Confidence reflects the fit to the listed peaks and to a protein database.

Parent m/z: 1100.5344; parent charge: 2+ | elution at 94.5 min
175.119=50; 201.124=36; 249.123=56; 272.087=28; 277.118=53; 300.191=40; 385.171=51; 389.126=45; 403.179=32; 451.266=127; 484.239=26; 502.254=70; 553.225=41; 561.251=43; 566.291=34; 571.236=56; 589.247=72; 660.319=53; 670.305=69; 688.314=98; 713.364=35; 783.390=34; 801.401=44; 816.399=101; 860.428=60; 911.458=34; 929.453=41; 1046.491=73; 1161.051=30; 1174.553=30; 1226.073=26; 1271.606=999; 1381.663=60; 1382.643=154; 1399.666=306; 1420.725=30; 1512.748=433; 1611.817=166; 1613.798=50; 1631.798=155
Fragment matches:
175.12: y1
451.27: y3
566.29: y4
713.36: y5
860.43: y6
1046.49: y8
1174.55: y9
1271.61: y10
1399.67: y11
1512.75: y12
1611.82: y13
389.13: b4
589.25: b6
688.31: b7
801.40: b8
929.45: b9
1381.66: y11-18
1382.64: y11-17
571.24: b6-18
670.31: b7-18
783.39: b8-18
561.25: a6
660.32: a7
201.12: internal SL
249.12: internal EF-28
277.12: internal EF
300.19: internal SLV
403.18: internal N(+0.98)SSL
Putative peptide: GEN(+0.98)SSLVIQPQGEFFDYLR
Estimated probability: 95%
Chemical formula: C99H146N24O33 | Calculated mass: 2199.0484 Da | Error: +2.7 ppm | Cleavages seen: 12 of 18 | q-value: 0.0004 | Taxon: Paracoccus denitrificans | Observed mass: 2199.054 Da

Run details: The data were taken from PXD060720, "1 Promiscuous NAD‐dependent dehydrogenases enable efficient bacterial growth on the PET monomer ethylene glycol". This sample is of Paracoccus denitrificans SD1 origin. The sample: material: cells. The peptides come from proteins digested with trypsin. Measured on Orbitrap Exploris 480 (HCD).